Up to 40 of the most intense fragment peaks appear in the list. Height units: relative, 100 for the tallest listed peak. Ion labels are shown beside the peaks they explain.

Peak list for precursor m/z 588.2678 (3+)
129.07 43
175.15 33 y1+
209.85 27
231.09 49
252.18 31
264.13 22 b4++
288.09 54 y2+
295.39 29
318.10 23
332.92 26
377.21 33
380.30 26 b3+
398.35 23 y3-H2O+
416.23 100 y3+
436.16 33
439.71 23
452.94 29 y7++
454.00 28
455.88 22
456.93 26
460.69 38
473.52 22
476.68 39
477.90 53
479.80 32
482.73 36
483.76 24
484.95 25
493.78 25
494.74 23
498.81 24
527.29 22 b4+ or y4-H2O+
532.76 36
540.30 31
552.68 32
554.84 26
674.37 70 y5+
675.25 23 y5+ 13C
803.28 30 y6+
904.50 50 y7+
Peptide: KHNM(+15.99)C(+57.02)GDTEEEKIR, confident, 99%
Modified residues: oxidation on M4 and carbamidomethylation on C5; Calculated mass: 1761.7774 Da; Precursor error: +2.4 ppm; Intensity explained: 36%; Backbone bonds with an ion: 8 of 13; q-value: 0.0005; Taxon: Rattus norvegicus

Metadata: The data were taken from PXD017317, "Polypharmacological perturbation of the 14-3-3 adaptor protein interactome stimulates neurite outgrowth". Material from Rattus norvegicus was analysed. The sample: material: cortical neuron lysate; time: 7 days in vitro; extract: GST-14-3-3 epsilon pull-down. The enzyme used for digestion was trypsin. Data were collected on Orbitrap Fusion. Fragment m/z values are accurate only to about 0.5.